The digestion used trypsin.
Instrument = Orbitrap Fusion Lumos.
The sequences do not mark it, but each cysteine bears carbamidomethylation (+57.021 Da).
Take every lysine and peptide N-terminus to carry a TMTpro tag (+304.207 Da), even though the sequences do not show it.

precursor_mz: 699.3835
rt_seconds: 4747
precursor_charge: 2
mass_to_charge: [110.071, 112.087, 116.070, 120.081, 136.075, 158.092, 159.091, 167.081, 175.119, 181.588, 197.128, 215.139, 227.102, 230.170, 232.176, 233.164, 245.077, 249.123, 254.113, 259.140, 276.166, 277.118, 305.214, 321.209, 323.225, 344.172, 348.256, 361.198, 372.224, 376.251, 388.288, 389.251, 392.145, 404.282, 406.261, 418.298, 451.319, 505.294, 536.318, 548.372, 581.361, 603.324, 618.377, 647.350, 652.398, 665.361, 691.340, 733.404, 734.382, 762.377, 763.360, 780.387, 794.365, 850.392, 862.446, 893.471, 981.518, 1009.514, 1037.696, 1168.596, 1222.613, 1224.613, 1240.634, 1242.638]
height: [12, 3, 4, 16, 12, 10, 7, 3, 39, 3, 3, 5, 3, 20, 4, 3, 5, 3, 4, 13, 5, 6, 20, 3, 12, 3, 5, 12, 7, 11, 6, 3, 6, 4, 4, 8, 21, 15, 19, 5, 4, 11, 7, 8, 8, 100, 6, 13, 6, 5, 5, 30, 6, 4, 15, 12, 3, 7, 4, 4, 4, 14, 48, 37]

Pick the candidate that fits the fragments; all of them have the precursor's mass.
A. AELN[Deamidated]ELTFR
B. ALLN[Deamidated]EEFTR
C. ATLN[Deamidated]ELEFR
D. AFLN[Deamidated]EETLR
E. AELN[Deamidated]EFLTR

E, AELN[Deamidated]EFLTR.

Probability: 99%
Fragment assignments:
112.087 → R-NH3 immonium
120.081 → F immonium
158.092 → y1-NH3
175.119 → y1
197.128 → int(LT-H2O)
215.139 → int(LT)
245.077 → int(N[Deamidated]E)
249.123 → int(EF-CO)
259.140 → y2-NH3
276.166 → y2
277.118 → int(EF)
305.214 → cleaved tag
348.256 → a1
372.224 → y3-NH3
376.251 → b1
389.251 → y3
392.145 → int(N[Deamidated]EF)
505.294 → b2
536.318 → y4
618.377 → b3
647.350 → y5-H2O
665.361 → y5
733.404 → b4
762.377 → y6-H2O
763.360 → y6-NH3
780.387 → y6
862.446 → b5
893.471 → y7
981.518 → a6
1009.514 → b6